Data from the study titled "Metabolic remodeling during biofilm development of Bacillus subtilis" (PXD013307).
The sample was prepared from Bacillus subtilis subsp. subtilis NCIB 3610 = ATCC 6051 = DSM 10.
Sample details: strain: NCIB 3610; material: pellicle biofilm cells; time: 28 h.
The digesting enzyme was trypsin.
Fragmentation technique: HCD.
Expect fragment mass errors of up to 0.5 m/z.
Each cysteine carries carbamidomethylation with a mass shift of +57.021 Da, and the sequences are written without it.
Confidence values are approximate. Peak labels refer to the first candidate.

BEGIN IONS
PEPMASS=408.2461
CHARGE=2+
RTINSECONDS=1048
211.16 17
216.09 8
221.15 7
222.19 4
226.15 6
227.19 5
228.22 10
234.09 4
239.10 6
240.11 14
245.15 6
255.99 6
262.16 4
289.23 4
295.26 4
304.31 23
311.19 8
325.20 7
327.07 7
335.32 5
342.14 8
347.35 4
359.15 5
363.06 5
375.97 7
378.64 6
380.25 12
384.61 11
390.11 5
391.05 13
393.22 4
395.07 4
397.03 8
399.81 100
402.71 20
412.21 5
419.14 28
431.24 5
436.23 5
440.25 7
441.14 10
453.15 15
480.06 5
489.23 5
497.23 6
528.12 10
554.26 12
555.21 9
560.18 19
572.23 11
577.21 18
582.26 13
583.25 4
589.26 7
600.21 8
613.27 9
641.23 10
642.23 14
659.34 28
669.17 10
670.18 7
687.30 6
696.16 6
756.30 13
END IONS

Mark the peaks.
262.16 (y2 +SR) | 489.23 (y5 +IGG) | 560.18 (y6 +A) | 659.34 (y7 +V) | 255.99 (b2 +RV) | 327.07 (b3 +A) | 440.25 (b4 +I) | 497.23 (b5 +G) | 554.26 (b6 +G) | 641.23 (b7 +S) | 359.15 (y4-NH3) | 642.23 (y7-NH3) | 239.10 (b2-NH3) | 228.22 (a2)

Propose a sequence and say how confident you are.
RVAIGGSR
Probability correct: 99%

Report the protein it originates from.
Uncharacterized protein YjjA (yjjA, O34394), residues 9 to 16.

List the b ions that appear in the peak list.
b2, b3, b4, b5, b6 and b7.